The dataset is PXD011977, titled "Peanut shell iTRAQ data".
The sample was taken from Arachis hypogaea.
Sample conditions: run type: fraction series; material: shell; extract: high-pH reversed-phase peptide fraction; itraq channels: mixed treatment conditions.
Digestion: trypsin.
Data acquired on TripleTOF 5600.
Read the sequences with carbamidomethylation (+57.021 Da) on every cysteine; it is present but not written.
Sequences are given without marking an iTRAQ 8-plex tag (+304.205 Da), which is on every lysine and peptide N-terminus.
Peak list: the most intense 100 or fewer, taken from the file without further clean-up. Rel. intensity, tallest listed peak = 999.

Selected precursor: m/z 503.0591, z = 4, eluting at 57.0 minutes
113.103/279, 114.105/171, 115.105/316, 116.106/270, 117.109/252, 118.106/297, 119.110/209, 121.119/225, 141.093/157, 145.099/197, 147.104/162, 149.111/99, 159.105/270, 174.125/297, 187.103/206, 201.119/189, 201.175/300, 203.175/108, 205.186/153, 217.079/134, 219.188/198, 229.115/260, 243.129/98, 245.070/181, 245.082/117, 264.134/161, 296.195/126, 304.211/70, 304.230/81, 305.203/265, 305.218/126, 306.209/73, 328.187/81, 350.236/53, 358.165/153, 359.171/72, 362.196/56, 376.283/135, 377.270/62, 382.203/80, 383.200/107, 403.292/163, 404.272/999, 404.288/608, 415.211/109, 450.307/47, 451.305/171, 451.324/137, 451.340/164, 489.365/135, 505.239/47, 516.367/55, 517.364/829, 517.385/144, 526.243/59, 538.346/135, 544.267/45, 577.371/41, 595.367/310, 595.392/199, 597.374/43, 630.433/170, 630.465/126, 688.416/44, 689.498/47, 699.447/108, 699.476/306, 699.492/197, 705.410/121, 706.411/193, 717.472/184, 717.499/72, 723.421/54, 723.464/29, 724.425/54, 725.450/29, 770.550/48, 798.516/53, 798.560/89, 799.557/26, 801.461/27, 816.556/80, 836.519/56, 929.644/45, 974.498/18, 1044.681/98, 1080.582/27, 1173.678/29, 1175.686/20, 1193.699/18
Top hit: VLLSVLDELQGSK
ID confidence: 0.99
Lower-ranked matches: -
Molecular formula: C76[13C]14H157N21[15N]2O27; Precursor mass error: +2.2 ppm; Intensity explained: 41%; Cleavages seen: 11 of 12
Ion assignments:
mz,ion
517.364,b2
404.288,b1
115.105,reporter
595.367,y3
699.476,b4-H2O
118.106,reporter
113.103,reporter
116.106,reporter
117.109,reporter
121.119,reporter
119.110,reporter
706.411,y4-NH3
717.472,b4
114.105,reporter
451.324,y1
376.283,a1
538.346,y2
489.365,a2
705.410,y4-H2O
1044.681,b7
328.187,int VLD
816.556,b5
836.519,y5
723.421,y4
929.644,b6
577.371,y3-H2O
1080.582,y7